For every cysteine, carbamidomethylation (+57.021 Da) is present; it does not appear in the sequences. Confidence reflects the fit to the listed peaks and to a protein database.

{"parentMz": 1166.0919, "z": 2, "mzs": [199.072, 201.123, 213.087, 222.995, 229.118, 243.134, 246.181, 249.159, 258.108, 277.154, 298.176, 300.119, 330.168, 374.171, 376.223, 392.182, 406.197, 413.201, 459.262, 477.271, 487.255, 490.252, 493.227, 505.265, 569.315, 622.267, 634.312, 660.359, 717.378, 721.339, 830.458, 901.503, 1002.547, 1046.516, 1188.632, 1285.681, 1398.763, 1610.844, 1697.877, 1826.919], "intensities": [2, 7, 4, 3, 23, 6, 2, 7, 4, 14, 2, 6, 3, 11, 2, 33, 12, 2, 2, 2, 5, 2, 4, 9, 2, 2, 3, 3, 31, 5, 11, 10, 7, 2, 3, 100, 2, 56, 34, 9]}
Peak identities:
1285.68 → y12
1610.84 → y15
1697.88 → y16
392.18 → b3
717.38 → y7
229.12 → b2
277.15 → int(YL)
406.20 → int(YLE)
830.46 → y8
374.17 → b3-H2O
901.50 → y9
1826.92 → y17
505.27 → b4
201.12 → a2
249.16 → int(YL-CO)
1002.55 → y10
300.12 → int(SPD)
243.13 → int(LE)
721.34 → b6
487.26 → b4-H2O
493.23 → int(YLES)
213.09 → int(PD)
660.36 → y6
330.17 → int(LES)
1188.63 → y11
634.31 → b5
477.27 → a4
490.25 → y4
413.20 → int(SPDI)
376.22 → int(VYL)
1398.76 → y13
246.18 → y2
Candidates:
1. EVYLESPDIPWTAIGGLDEVK [confident]
PTMs: none; Elemental formula: C107H163N23O35; Monoisotopic mass: 2330.1682 Da; Share of listed intensity explained: 96%; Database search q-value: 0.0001; Order not shown by the fragments: E1-V2, P7-D8, G16-L17, D18-E19, V20-K21

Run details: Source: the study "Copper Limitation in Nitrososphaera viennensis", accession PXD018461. The analysed material came from Nitrososphaera viennensis EN76. Sample conditions: strain: EN76; material: cells; treatment: copper limitation (TETA chelator); time: 13 days; extract: TRIzol protein extract. Enzyme: trypsin. The spectra were recorded on Q Exactive Plus. The peak lists were processed by MaxQuant, which moves fragments of known charge to their 1+ m/z.